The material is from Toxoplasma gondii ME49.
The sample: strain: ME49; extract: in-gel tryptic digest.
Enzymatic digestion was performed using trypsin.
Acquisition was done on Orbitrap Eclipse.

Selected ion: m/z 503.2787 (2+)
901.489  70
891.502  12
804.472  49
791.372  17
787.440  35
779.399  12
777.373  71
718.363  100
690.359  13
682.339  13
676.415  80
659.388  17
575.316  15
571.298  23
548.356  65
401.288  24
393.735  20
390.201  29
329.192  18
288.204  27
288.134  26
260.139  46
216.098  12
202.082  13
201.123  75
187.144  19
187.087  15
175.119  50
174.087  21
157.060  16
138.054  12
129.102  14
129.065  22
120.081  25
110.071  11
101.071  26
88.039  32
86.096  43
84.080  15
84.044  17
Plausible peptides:
1) NSQQFLLR [99%]
Modifications: none | Molecular formula: C44H72N14O13 | Calculated monoisotopic mass: 1004.5403 Da | Intensity explained: 42% | Cleavages seen: 7 of 7 | Protein: Chorein N-terminal domain-containing protein (TGME49_291180, S8F0C5) | Protein positions: 2936-2943 | Protein's organism: Toxoplasma gondii | Neutral mass: 1004.543 Da | Residues the ladder does not order: none
Interpreted peaks:
84.044 → imm Q-NH3
86.096 → imm L/I
101.071 → imm Q
120.081 → imm F
174.087 → a2+
175.119 → y1+
202.082 → b2+
216.098 → internal SQ
288.204 → y2+
401.288 → y3+
548.356 → y4+
659.388 → y5-NH3+
676.415 → y5+
787.440 → y6-NH3+
804.472 → y6+
891.502 → y7+